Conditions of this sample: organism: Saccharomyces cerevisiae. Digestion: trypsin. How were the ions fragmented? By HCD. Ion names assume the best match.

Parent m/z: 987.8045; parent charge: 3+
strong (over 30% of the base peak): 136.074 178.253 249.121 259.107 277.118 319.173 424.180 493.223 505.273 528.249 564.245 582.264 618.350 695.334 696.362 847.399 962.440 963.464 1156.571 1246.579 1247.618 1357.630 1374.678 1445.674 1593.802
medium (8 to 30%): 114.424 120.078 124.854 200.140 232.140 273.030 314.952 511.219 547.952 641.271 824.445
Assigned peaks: F immonium 120.08 | Y immonium 136.07 | y(2) 232.14 | a(2) 249.12 | b(2)-H2O 259.11 | b(2) 277.12 | y(3) 319.17 | b(3) 424.18 | y(5) 505.27 | b(4) 511.22 | b(5)-H2O 564.25 | b(5) 582.26 | y(6) 618.35 | b(6) 695.33 | y(9) 962.44 | y(12) 1246.58 | y(13)-NH3 1357.63 | y(13) 1374.68 | y(14) 1445.67
Peptide candidates: {"[Acetyl]-YAFSALFANDNLFAQGNIDNDLSVSGR": "90%"}
Modified residues: acetylation on the N-terminus | Formula: C131H193N35O44 | Monoisotopic mass: 2960.3941 Da | Matched intensity: 61% | Bonds covered: 13 of 26 | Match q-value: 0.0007